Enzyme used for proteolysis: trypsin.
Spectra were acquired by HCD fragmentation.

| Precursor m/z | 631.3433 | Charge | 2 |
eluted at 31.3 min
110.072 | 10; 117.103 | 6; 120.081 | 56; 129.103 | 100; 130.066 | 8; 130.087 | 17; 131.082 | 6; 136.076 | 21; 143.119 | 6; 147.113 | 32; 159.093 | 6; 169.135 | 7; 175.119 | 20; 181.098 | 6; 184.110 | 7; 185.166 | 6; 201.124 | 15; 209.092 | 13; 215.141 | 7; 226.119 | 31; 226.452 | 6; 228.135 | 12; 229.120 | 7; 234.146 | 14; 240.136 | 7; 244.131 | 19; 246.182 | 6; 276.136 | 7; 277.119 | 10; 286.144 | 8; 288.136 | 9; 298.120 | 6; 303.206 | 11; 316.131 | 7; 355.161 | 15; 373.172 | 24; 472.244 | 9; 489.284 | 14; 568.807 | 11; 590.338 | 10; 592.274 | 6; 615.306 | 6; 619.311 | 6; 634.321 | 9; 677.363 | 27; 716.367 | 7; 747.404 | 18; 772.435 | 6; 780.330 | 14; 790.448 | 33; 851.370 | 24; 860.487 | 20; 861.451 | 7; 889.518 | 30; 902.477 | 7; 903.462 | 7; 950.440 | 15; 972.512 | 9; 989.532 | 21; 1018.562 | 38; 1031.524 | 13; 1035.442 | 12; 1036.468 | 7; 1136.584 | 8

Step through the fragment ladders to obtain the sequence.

Precursor record: m/z 631.3433 | charge 2+ | neutral mass 1260.672 Da.

Reading from the C-terminal end, the y series starts at water plus a proton (19.018):
y1 147.113: +128.095 = K
y2 246.182: +99.069 = V
y3 303.206: +57.024 = G
y4 489.284: +186.078 = W
y5 590.338: +101.054 = T
y6 677.363: +87.025 = S
y7 790.448: +113.085 = L/I
y8 889.518: +99.070 = V
y9 1018.562: +129.044 = E
Remainder from the last y ion to MH+: 243.12 = maybe D + K, or G + W, or R + S; order not shown

b fragments, read from the N-terminus, starting with one proton (1.007):
b2 244.131: +243.124 = maybe D + K, or R + S; order not shown
b3 373.172: +129.041 = E
b4 472.244: +99.072 = V

Together the steps give [243.124 Da]EVLSTWGVK, with each open stretch written as its mass. Each L may be isoleucine.

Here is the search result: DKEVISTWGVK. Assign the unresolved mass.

DK accounts for the 243.124 gap (calc. 243.122).
Peptide mass: 1260.671 Da (calculated).

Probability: 0.99
Peak assignments: y1 (147.113), y2 (246.182), y3 (303.206), y4 (489.284), y5 (590.338), y6 (677.363), y7 (790.448), y8 (889.518), y9 (1018.562), b2 (244.131), b3 (373.172), b4 (472.244), y1-H2O (129.103), y1-NH3 (130.087), y7-H2O (772.435), b2-H2O (226.119), b3-H2O (355.161), immonium W (159.093)